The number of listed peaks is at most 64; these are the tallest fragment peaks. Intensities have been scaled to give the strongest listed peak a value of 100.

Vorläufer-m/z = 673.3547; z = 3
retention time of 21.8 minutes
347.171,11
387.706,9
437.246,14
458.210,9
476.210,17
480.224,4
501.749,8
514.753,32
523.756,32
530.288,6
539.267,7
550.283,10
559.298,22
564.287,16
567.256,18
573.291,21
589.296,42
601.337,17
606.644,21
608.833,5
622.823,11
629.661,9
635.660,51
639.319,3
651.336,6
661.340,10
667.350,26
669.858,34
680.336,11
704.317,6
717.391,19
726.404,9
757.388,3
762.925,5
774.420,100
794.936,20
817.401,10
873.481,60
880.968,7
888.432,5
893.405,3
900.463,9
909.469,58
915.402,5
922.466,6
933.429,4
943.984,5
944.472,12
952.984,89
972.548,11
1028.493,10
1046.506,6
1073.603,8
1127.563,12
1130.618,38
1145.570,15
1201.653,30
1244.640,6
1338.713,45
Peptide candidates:
  LSGGDHIHAGTVVGKLEGDR - 0.99
Modified residues: none | Formula: C85H140N28O29 | Calculated monoisotopic mass: 2017.0341 Da | Explained intensity: 91% | Backbone bonds with an ion: 17 of 19 | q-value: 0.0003 | Neutral mass: 2017.042 Da | Stretches of unproven order: G4-D5, G18-D19
Peak identities:
  347.171 y3
  387.706 y7(2+)
  437.246 y8(2+)
  476.210 y4
  514.753 b11-18(2+)
  523.756 b11(2+)
  564.287 b12-18(2+)
  567.256 b6
  573.291 b12(2+)
  589.296 y5
  601.337 y12(2+)
  606.644 y18(3+)
  622.823 b13(2+)
  635.660 y19(3+)
  651.336 b14(2+)
  661.340 y13-17(2+)
  667.350 p-18(3+)
  669.858 y13(2+)
  680.336 b7
  717.391 y6
  726.404 y14(2+)
  757.388 y7-17
  762.925 b16-18(2+)
  774.420 y7
  794.936 y15(2+)
  817.401 b8
  873.481 y8
  880.968 y17(2+)
  888.432 b9
  900.463 y18-18(2+)
  909.469 y18(2+)
  922.466 b19(2+)
  943.984 y19-18(2+)
  944.472 y19-17(2+)
  952.984 y19(2+)
  972.548 y9
  1028.493 b11-18
  1046.506 b11
  1073.603 y10
  1127.563 b12-18
  1130.618 y11
  1145.570 b12
  1201.653 y12
  1244.640 b13
  1338.713 y13

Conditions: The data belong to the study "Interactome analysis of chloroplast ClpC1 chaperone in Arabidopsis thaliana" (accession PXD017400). In terms of species, the sample is from Arabidopsis thaliana. Sample details: material: rosette leaf, StrepTactin affinity eluate. Digestion was done with trypsin. MS instrument: Q Exactive.